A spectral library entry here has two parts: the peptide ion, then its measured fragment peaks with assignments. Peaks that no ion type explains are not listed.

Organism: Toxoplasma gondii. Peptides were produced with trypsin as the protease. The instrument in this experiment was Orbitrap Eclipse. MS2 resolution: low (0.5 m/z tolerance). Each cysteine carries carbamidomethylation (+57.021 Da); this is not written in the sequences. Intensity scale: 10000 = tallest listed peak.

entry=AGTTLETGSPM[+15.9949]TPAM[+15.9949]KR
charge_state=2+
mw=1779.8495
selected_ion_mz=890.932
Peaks
175.15 | 3438 y1
313.18 | 7228 b4-H2O
331.17 | 2169 b4
416.30 | 3327 a5
426.27 | 4103 b5-H2O
444.32 | 2842 b5
450.32 | 1980 y3
482.33 | 2820 y8^2
554.37 | 4550 y10^2
618.41 | 6239 y5
656.39 | 2074 b7-H2O
669.46 | 1916 y12^2
719.49 | 1771 y6
776.60 | 2135 y14^2
800.47 | 2518 b9-H2O
881.81 | 2417 precursor-H2O^2
963.59 | 10000 y8
964.53 | 3855 y8 13C
1050.59 | 2438 y9
1107.63 | 6797 y10
1108.68 | 3343 y10 13C
1208.67 | 6934 y11
1209.77 | 6618 y11 13C
1337.70 | 4527 y12
1338.80 | 2275 y12 13C
Match confidence: 99%

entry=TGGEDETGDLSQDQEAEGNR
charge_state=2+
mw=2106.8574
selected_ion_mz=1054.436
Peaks
159.06 | 1517 b2
175.14 | 1473 y1
327.18 | 889 b4-H2O
345.16 | 1323 b4
346.20 | 6245 y3
442.22 | 2184 b5-H2O
443.14 | 902 b5-H2O 13C
460.23 | 2720 b5
475.23 | 2461 y4
546.34 | 4893 y5
547.38 | 1573 y5 13C
571.26 | 1442 b6-H2O
589.31 | 2112 b6
672.38 | 867 b7-H2O
675.40 | 3264 y6
676.34 | 860 y6 13C
690.42 | 857 b7
786.49 | 2137 y7-NH3
803.48 | 6758 y7
804.43 | 1968 y7 13C
844.42 | 1039 b9-H2O
862.45 | 1791 b9
918.55 | 4370 y8
919.50 | 2192 y8 13C
957.56 | 1061 b10-H2O
958.55 | 828 b10-H2O 13C
1029.52 | 1085 y9-NH3
1046.57 | 3254 y9
1047.56 | 1731 y9 13C
1116.59 | 964 y10-NH3
1133.57 | 10000 y10
1134.62 | 5361 y10 13C
1246.71 | 4631 y11
1247.64 | 3076 y11 13C
1361.78 | 1915 y12
1362.79 | 1010 y12 13C
1418.83 | 7329 y13
1419.79 | 5264 y13 13C
1519.79 | 4624 y14
1520.92 | 3582 y14 13C
Match confidence: 99%

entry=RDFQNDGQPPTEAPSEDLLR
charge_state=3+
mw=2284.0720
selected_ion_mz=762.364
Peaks
129.15 | 493 a1
175.20 | 340 y1
415.37 | 769 y7^2
529.97 | 318 b9^2
547.34 | 663 b4
614.63 | 836 y11^2
654.07 | 1063 y12-H2O^2
661.36 | 447 b5
663.07 | 10000 y12^2
732.49 | 328 y6
759.41 | 312 b6-NH3
776.40 | 887 b6
829.53 | 2213 y7
830.55 | 1110 y7 13C
833.48 | 705 b7
834.44 | 385 b7 13C
900.62 | 858 y8
901.64 | 396 y8 13C
933.54 | 1737 a8
944.49 | 396 b8-NH3
961.50 | 5576 b8
962.54 | 2825 b8 13C
1029.63 | 620 y9
1030.61 | 364 y9 13C
1130.70 | 519 y10
1131.67 | 246 y10 13C
1227.71 | 1139 y11
1228.76 | 776 y11 13C
1324.77 | 906 y12
1325.78 | 723 y12 13C
Match confidence: 99%

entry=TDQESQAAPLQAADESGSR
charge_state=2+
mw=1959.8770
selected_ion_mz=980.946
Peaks
175.18 | 287 y1
217.10 | 276 b2
244.17 | 279 y2-H2O
327.22 | 750 b3-H2O
345.18 | 941 b3
406.26 | 623 y4
456.21 | 428 b4-H2O
474.26 | 674 b4
535.33 | 1499 y5
536.33 | 307 y5 13C
561.31 | 276 b5
650.36 | 645 y6
671.33 | 304 b6-H2O
689.37 | 274 b6
703.48 | 330 y7-H2O
721.37 | 702 y7
742.41 | 430 b7-H2O
760.37 | 709 b7
761.44 | 239 b7 13C
792.46 | 1215 y8
793.51 | 278 y8 13C
813.42 | 418 b8-H2O
831.43 | 475 b8
902.49 | 287 y9-H2O
903.48 | 406 y9-NH3
920.52 | 635 y9
1033.61 | 359 y10
1112.68 | 294 y11-H2O
1113.65 | 372 y11-NH3
1130.69 | 10000 y11
1131.70 | 3584 y11 13C
1201.72 | 3459 y12
1202.74 | 1411 y12 13C
1272.81 | 2263 y13
1273.81 | 947 y13 13C
1400.84 | 673 y14
1487.86 | 980 y15
1488.88 | 383 y15 13C
Match confidence: 99%

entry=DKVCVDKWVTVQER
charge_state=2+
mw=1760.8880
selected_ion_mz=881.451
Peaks
175.12 | 3137 y1
226.12 | 3835 b2-H2O
244.09 | 4897 b2
304.21 | 2397 y2
325.23 | 2546 b3-H2O
343.23 | 4097 b3
432.26 | 3079 y3
503.28 | 2047 b4
531.39 | 1833 y4
602.42 | 2205 b5
632.43 | 3772 y5
710.62 | 5493 y11^2
717.44 | 2318 b6
731.53 | 5957 y6
732.55 | 3025 y6 13C
760.25 | 8384 y12^2
824.29 | 5889 y13^2
845.52 | 3010 b7
872.82 | 4851 precursor-H2O^2
917.65 | 10000 y7
918.56 | 4521 y7 13C
1013.64 | 2053 b8-H2O
1031.51 | 2290 b8
1045.67 | 7769 y8
1046.68 | 3198 y8 13C
1160.65 | 9951 y9
1161.75 | 4839 y9 13C
1259.79 | 2690 y10
1419.84 | 6206 y11
1420.77 | 3845 y11 13C
1518.91 | 1954 y12
Match confidence: 99%